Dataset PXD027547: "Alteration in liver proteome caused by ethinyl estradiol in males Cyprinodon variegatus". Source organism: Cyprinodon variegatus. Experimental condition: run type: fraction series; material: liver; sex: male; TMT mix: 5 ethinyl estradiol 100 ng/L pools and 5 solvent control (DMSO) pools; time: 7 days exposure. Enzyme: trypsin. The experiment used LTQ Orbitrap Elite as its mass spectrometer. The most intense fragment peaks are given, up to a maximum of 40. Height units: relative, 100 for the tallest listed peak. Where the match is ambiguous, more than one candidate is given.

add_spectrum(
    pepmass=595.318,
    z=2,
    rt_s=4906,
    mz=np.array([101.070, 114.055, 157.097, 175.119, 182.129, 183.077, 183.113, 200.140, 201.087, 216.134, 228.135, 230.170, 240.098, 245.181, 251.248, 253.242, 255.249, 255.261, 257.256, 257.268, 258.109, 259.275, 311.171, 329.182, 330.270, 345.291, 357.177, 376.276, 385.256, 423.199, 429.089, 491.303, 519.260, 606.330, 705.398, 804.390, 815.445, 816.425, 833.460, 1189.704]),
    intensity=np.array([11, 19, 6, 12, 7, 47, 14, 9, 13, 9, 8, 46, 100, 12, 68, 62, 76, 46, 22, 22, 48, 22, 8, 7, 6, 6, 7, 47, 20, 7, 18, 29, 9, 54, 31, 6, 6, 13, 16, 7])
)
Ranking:
1. [+42.0106]-ASGVQVDDK[+229.1629] 0.99
PTMs: acetylation on the N-terminus and a TMT 6/10/11-plex tag on K9; Monoisotopic mass: 1188.6189 Da; Matched intensity: 53%; Bond coverage: 8 of 8; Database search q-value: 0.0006; Protein's organism: Cyprinodon variegatus; Order not fixed by the main ion series: none
Annotated peaks:
101.070,Q immonium
114.055,b1
157.097,internal GV
183.077,b2-H2O
200.140,internal VQ-CO
201.087,b2
228.135,internal VQ
230.170,cleaved tag
240.098,b3-H2O
258.109,b3
329.182,a4
357.177,b4
376.276,y1
491.303,y2
606.330,y3
705.398,y4
815.445,y5-H2O
816.425,y5-NH3
833.460,y5